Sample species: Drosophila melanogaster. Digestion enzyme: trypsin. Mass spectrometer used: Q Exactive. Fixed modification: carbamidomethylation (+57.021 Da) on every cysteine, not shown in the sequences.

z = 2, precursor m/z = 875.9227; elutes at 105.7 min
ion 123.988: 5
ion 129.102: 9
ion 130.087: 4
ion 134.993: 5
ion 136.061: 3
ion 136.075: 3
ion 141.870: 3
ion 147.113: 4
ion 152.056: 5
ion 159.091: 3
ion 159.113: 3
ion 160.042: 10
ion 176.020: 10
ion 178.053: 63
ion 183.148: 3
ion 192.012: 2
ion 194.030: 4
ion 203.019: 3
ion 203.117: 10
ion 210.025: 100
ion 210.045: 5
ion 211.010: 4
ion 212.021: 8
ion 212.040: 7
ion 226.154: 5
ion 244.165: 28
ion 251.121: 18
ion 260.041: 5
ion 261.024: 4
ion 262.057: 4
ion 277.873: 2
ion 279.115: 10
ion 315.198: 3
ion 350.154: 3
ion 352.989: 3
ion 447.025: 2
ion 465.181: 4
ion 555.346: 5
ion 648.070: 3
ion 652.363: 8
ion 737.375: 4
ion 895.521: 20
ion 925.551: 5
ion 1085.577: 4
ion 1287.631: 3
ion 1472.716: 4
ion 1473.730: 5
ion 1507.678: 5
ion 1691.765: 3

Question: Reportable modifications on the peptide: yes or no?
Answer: The answer is no.

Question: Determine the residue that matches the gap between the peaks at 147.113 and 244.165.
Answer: Peak-to-peak difference 97.052; matches proline (P), residue mass 97.053.

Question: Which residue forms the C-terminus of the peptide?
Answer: It is lysine (K).

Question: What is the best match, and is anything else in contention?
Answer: FMADFEDPKDTPLPK
Probability: 0.99
Lower-ranked matches: nothing close

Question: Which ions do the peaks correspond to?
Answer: 244.17 [y2+], 895.52 [y8+], 251.12 [a2+], 279.12 [b2+], 129.10 [y1-H2O+], 652.36 [y6-H2O+], 555.35 [y5+], 226.15 [y2-H2O+], 1507.68 [b13+], 1473.73 [y13+ 13C], 130.09 [y1-NH3+], 1472.72 [y13+], 465.18 [b4+], 147.11 [y1+], 350.15 [b3+]

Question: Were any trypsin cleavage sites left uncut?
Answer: After K9; 1 in total.

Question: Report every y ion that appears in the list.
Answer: y1, y2, y5, y8 and y13.

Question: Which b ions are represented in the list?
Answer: b2, b3, b4 and b13.